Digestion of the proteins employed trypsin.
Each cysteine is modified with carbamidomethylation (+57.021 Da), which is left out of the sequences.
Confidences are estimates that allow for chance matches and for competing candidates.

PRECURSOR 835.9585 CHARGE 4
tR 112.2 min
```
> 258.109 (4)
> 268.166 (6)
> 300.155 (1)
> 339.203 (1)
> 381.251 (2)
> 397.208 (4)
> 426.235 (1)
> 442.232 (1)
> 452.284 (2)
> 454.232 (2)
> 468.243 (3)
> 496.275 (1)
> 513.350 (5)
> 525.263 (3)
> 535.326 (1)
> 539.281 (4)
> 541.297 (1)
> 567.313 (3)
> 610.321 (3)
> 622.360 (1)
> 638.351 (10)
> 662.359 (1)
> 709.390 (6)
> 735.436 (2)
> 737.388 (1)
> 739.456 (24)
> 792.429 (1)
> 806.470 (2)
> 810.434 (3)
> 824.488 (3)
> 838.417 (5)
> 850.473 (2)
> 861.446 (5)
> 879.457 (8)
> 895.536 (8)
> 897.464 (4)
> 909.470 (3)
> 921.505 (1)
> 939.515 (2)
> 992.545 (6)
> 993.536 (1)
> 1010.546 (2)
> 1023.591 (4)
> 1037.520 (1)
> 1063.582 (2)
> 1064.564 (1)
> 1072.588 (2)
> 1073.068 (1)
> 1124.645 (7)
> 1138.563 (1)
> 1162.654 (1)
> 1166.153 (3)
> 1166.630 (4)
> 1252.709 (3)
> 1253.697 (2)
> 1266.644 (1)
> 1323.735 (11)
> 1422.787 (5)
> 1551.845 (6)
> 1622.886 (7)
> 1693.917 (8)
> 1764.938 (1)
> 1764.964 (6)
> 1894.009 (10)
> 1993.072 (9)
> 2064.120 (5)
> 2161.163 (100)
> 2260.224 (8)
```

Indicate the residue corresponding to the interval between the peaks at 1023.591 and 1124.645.
The match is threonine (T): gap 101.054, residue mass 101.048.

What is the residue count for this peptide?
Residues: 34.

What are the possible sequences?
1. AADPVALATSIAVPAVEAAAEVAQTQGVPEPLKR (0.99)

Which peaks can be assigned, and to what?
mz,ion
258.109,b3
268.166,internal-PVA
300.155,internal-AVE
339.203,internal-AVPA
381.251,internal-PVAL
397.208,internal-PAVE
426.235,a5
452.284,internal-PVALA
454.232,b5
468.243,internal-PAVEA
513.350,y4
525.263,b6
539.281,internal-PAVEAA
638.351,b7
709.390,b8
739.456,y6
792.429,b9-H2O
810.434,b9
879.457,b10-H2O
895.536,y8
897.464,b10
939.515,y28^3
992.545,b11-H2O
1010.546,b11
1023.591,y9
1063.582,b12-H2O
1072.588,y21-NH3^2
1124.645,y10
1162.654,b13-H2O
1166.153,y23^2
1252.709,y11
1323.735,y12
1422.787,y13
1551.845,y14
1622.886,y15
1693.917,y16
1764.964,y17
1894.009,y18
1993.072,y19
2064.120,y20
2161.163,y21
2260.224,y22

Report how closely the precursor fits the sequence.
That is an error of +0.3 ppm, since the calculated m/z is 835.9582.

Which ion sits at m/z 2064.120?
It is y20 at m/z 2064.120: the last 20 residues (AVEAAAEVAQTQGVPEPLKR), charge 1+.